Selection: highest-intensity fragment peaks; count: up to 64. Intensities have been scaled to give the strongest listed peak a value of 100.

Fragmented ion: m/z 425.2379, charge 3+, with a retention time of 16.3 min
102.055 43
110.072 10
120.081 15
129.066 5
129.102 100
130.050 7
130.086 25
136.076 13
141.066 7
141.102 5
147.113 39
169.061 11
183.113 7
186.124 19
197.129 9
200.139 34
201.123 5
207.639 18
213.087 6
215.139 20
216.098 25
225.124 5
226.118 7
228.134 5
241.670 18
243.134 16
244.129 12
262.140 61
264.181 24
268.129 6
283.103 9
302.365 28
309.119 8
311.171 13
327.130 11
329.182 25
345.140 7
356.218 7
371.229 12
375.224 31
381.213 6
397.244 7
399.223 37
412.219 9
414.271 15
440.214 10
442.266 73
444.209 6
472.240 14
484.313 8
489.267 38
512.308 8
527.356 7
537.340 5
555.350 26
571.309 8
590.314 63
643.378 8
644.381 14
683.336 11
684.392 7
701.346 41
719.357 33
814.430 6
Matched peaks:
imm E: 102.055
y1-H2O: 129.102
y1-NH3: 130.086
y1: 147.113
b2-NH3: 183.113
b2: 200.139
int EI-CO: 215.139
int TN: 216.098
int EI-H2O: 225.124
int NI: 228.134
int EI: 243.134
y2-H2O: 244.129
y2: 262.140
b3-H2O: 311.171
int ETN-H2O: 327.130
b3: 329.182
int ETN: 345.140
int EIL: 356.218
int KEI: 371.229
y3: 375.224
a4: 414.271
b4: 442.266
int TNID: 444.209
y4-NH3: 472.240
int KEIL: 484.313
y4: 489.267
a5: 527.356
b5-H2O: 537.340
b5: 555.350
y5: 590.314
b6: 684.392
y6-H2O: 701.346
y6: 719.357
y7-H2O: 814.430
Rank 1: AKEILETNIDK
How sure: high, 99%
Modified residues: none | Molecular formula: C55H96N14O20 | Monoisotopic mass: 1272.6925 Da | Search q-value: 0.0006 | From protein: ATP-dependent zinc metalloprotease FtsH (ftsH, A0AAN5T7W4) | Protein's organism: Legionella pneumophila | Neutral mass: 1272.692 Da

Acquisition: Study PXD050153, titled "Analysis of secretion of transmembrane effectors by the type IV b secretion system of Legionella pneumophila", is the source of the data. Organism(s): Legionella pneumophila. Proteins were digested with trypsin. Which instrument and fragmentation? Q Exactive and HCD.